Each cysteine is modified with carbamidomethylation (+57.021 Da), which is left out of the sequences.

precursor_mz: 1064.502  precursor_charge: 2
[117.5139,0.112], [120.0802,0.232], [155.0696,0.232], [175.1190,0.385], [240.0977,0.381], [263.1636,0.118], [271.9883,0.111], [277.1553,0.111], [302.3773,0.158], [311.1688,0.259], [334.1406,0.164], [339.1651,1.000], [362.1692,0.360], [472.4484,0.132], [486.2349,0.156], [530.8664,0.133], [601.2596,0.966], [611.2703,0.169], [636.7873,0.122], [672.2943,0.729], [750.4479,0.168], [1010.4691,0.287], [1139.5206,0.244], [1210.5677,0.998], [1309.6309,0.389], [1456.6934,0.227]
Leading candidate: (-17.03)-QQVFDAFVAEGKDVSAYDR - 99%
PTMs: cyclisation to pyroglutamate on the N-terminus
Calculated mass: 2126.9909 Da
Observed mass: 2126.989 Da
Fragment ions:
immonium F 120.08
y1 175.12
b2 240.10
a3 311.17
int. FDA 334.14
b3 339.17
int. VFD 362.17
b4 486.23
b5 601.26
y5 611.27
b6 672.29
y10 1139.52
y11 1210.57
y12 1309.63
y13 1456.69

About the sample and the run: The peptides come from proteins digested with trypsin. Acquisition instrument: Orbitrap Fusion. Fragment peaks have been charge-reduced to 1+ wherever their charge could be determined.